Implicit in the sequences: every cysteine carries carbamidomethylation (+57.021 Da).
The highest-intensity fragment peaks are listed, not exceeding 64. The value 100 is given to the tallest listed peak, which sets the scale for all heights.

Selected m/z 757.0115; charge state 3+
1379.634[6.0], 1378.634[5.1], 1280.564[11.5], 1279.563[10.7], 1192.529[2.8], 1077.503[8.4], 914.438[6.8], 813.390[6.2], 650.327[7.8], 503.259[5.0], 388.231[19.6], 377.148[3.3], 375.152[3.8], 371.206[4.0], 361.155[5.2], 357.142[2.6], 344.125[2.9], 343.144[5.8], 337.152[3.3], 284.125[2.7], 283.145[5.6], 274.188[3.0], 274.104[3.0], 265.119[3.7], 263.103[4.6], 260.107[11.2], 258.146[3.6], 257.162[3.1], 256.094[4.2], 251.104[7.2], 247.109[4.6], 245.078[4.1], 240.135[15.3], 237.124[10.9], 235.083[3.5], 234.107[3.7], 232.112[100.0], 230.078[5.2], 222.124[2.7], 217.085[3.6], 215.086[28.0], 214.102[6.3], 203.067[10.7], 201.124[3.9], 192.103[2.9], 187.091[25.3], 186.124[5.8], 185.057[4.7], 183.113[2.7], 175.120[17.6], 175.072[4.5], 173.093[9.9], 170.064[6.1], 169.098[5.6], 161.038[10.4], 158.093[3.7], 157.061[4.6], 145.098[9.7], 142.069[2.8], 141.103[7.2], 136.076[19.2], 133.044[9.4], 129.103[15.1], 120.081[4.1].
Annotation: {"y1 +R": 175.120, "y2 +V": 274.188, "y3 +N": 388.231, "y4 +D": 503.259, "y5 +F": 650.327, "y6 +Y": 813.390, "y7 +T": 914.438, "y10 +SDY": 1279.563, "y11 +V": 1378.634, "b2 +CV": 260.107, "b3 +T": 361.155, "b11": 1192.529, "y1-17": 158.093, "y2-17": 257.162, "y3-17": 371.206, "b3-18": 343.144, "a1": 133.044, "a2": 232.112, "int(TA-28)": 145.098, "int(TA)": 173.093, "int(SD-28)": 175.072, "int(VT-18)": 183.113, "int(SD-18)": 185.057, "int(VT)": 201.124, "int(SD)": 203.067, "int(DN)": 230.078, "int(YT-28)": 237.124, "int(EK-18)": 240.135, "int(DE)": 245.078, "int(YT-18)": 247.109, "int(ASD-18)": 256.094, "int(EK)": 258.146, "int(FD)": 263.103, "int(YT)": 265.119, "int(ASD)": 274.104, "int(TASD)": 375.152, "int(FDN)": 377.148, "Imm-F": 120.081, "Imm-Y": 136.076, "y10 M+1": 1280.564, "y11 M+1": 1379.634}
Proposed sequence: CVTASDEKVSDYTYFDNVR, 0.99
Molecular formula: C97H145N25O36S
Error: +5.4 ppm
Matched intensity: 70%
From protein: Uncharacterized protein (MGAL_10B064201, A0A8B6GK39)
Neutral mass: 2268.013 Da
Residues the ladder does not order: C1-V2, A4-K8, S10-D11

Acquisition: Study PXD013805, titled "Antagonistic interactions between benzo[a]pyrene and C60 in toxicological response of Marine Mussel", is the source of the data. The origin of the sample is Mytilus galloprovincialis. Experimental condition: material: digestive gland. Digested with trypsin. Tandem mass spectra were obtained on LTQ Orbitrap Velos.